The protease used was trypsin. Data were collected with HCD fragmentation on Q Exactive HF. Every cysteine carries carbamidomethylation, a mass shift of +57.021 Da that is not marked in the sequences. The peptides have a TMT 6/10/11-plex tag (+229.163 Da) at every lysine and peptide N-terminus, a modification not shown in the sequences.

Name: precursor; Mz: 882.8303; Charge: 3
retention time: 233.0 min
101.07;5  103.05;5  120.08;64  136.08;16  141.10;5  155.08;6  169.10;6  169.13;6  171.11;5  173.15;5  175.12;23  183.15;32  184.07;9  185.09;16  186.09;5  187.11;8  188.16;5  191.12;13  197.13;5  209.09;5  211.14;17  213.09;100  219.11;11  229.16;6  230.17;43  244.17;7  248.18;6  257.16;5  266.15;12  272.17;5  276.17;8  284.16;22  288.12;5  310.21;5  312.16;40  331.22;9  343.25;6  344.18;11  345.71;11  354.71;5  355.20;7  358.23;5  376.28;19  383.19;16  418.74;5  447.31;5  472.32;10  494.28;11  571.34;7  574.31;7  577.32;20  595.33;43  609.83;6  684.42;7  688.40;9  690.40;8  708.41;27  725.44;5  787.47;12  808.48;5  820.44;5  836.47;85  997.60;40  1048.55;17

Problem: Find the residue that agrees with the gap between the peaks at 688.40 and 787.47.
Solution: Between the peaks lies a gap of 99.07, matching valine (V), for which the residue mass is 99.07.

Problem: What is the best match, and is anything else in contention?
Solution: TYTIQPDVAFAGGVPIVSEALLR
Estimated confidence: 0.99
Close rivals: none in contention

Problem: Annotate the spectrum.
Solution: 175.12 y1; 472.32 y4; 688.40 y6; 787.47 y7; 997.60 y9; 331.22 b1; 494.28 b2; 595.33 b3; 708.41 b4; 836.47 b5; 1048.55 b7; 577.32 b3-H2O; 690.40 b4-H2O; 808.48 a5; 169.10 internal VS-H2O; 169.13 internal VP-CO; 171.11 internal VA; 183.15 internal PI-CO; 185.09 internal PD-CO; 186.09 internal AGG; 187.11 internal VS; 191.12 internal AF-CO; 197.13 internal VP; 211.14 internal PI; 213.09 internal PD; 219.11 internal AF; 288.12 internal SEA; 310.21 internal VPI; 312.16 internal PDV; 383.19 internal PDVA; 101.07 imm(Q); 120.08 imm(F); 136.08 imm(Y); 230.17 tag ion

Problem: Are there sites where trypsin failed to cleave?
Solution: Zero.

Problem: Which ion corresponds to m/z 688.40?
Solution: At m/z 688.40: y6, corresponding to the last 6 residues (SEALLR), charge 1+.

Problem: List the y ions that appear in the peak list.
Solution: y1, y4, y6, y7 and y9.

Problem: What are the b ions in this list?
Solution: b1, b2, b3, b4, b5 and b7.